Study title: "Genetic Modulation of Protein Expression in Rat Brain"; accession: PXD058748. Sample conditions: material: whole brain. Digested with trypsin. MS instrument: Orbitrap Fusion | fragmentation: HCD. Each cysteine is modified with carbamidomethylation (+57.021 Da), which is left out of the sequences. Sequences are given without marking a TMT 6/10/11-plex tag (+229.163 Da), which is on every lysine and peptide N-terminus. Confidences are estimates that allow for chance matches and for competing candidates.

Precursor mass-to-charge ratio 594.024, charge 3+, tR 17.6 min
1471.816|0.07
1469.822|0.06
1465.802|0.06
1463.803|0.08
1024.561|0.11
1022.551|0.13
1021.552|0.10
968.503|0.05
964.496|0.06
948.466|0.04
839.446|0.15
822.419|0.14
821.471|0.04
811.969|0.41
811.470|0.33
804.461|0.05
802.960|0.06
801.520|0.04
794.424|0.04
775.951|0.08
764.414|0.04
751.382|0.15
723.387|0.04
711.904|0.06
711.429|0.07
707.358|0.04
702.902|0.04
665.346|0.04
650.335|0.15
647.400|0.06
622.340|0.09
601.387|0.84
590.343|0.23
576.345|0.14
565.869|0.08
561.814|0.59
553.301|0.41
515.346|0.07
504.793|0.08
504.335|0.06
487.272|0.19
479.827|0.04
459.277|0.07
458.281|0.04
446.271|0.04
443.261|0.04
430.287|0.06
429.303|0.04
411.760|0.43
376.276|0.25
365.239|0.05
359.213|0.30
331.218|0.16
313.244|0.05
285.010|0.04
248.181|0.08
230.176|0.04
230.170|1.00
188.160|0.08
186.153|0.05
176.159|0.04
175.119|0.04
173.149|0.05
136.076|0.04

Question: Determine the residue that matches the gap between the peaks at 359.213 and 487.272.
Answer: Taking the difference yields 128.059, in agreement with glutamine (Q), residue mass 128.059.

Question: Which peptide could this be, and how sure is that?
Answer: {"EQYTAKPQK": "firm, 99%"}

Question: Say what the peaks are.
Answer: 136.076 = imm Y | 230.170 = tag ion | 331.218 = a1 | 359.213 = b1 | 376.276 = y1 | 459.277 = a2 | 479.827 = y4++ | 487.272 = b2 | 504.335 = y2 | 515.346 = y5++ | 565.869 = y6++ | 590.343 = b6++ | 601.387 = y3 | 622.340 = a3 | 647.400 = y7++ | 650.335 = b3 | 702.902 = b8++ | 711.429 = y8++ | 723.387 = a4 | 751.382 = b4 | 794.424 = a5 | 822.419 = b5